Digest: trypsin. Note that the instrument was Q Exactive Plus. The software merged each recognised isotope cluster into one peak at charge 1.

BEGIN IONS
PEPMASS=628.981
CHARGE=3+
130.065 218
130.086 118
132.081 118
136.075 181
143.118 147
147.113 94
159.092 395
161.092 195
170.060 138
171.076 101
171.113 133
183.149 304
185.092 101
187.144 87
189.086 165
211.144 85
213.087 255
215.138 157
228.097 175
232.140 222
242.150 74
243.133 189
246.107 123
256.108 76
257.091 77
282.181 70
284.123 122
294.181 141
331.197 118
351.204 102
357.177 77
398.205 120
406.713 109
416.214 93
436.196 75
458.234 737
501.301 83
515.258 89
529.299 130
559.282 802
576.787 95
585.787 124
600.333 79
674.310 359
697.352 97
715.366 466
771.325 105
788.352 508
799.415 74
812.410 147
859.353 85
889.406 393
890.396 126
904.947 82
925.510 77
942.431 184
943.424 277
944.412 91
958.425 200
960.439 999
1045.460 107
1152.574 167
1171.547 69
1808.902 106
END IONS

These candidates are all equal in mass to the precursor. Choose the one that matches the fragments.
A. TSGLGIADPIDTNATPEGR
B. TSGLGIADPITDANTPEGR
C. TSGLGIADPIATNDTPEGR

Answer: C
b and y ions matched in the spectrum: 13 for A, 13 for B and 16 for C.

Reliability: 0.99
Interpreted peaks:
143.118	GL-CO internal
161.092	a2
171.076	b2-H2O
171.113	GL internal
183.149	PI-CO internal
185.092	DP-CO internal
189.086	b2
211.144	PI internal
213.087	DP internal
228.097	b3-H2O
232.140	y2
242.150	GIA internal
246.107	b3
282.181	PIA internal
284.123	ADP internal
357.177	GIAD internal
398.205	b5-H2O
416.214	b5
436.196	y8-H2O 2+
458.234	y4
501.301	a6
529.299	b6
559.282	y5
576.787	y11-H2O 2+
585.787	y11 2+
600.333	b7
674.310	y6
697.352	b8-H2O
715.366	b8
771.325	y7-NH3
788.352	y7
812.410	b9
889.406	y8
925.510	b10
942.431	y9-H2O
943.424	y9-NH3
960.439	y9
1152.574	y11-H2O